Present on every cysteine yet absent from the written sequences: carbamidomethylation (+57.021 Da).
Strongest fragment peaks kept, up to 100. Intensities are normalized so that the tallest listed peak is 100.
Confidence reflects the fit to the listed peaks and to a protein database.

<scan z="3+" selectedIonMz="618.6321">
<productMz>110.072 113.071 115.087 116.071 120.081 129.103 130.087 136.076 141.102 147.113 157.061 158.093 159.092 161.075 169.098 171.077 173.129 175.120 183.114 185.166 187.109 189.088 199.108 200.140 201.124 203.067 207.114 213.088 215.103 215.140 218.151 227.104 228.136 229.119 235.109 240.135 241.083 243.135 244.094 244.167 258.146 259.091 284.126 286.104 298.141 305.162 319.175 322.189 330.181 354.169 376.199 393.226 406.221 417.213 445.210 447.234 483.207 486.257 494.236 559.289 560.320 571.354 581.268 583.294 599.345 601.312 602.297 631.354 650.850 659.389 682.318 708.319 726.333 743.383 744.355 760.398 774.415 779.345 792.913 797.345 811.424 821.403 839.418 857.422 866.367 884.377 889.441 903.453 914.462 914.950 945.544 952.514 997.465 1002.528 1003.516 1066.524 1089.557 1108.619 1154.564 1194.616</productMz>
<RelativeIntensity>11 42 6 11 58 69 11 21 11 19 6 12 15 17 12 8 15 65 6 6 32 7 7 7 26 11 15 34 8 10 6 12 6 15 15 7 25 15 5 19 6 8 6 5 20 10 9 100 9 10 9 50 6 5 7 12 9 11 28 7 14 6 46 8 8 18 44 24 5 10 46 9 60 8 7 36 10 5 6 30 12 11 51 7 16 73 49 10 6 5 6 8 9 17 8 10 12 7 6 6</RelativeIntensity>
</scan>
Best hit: (ac)-TDLEKDIISDTSGDFR, 85%; or other, 15%
Formula: C78H124N20O32
Precursor error: +2.9 ppm
Share of listed intensity explained: 40%
Bonds covered: 10 of 15
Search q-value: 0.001
Precursor neutral mass: 1852.874 Da
Matched peaks:
| m/z | ion |
|---|---|
| 175.120 | y1 |
| 322.189 | y2 |
| 494.236 | y4 |
| 581.268 | y5 |
| 682.318 | y6 |
| 797.345 | y7 |
| 884.377 | y8 |
| 997.465 | y9 |
| 259.091 | b2 |
| 744.355 | b6 |
| 857.422 | b7 |
| 158.093 | y1-NH3 |
| 305.162 | y2-NH3 |
| 779.345 | y7-H2O |
| 866.367 | y8-H2O |
| 241.083 | b2-H2O |
| 354.169 | b3-H2O |
| 483.207 | b4-H2O |
| 726.333 | b6-H2O |
| 839.418 | b7-H2O |
| 952.514 | b8-H2O |
| 1154.564 | b10-H2O |
| 116.071 | a1 |
| 486.257 | int. DLEK |
| 120.081 | Imm-F |

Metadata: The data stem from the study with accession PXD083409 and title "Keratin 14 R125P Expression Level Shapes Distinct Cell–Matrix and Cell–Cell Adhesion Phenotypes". Sample from Homo sapiens. Conditions of this sample: material: integrin adhesion complexes from keratinocytes; time: 72 h culture; extract: DTBP-crosslinked integrin adhesion complex isolation, in-gel trypsin digestion. Protein digestion was performed with trypsin. The measurements were made on Q Exactive HF.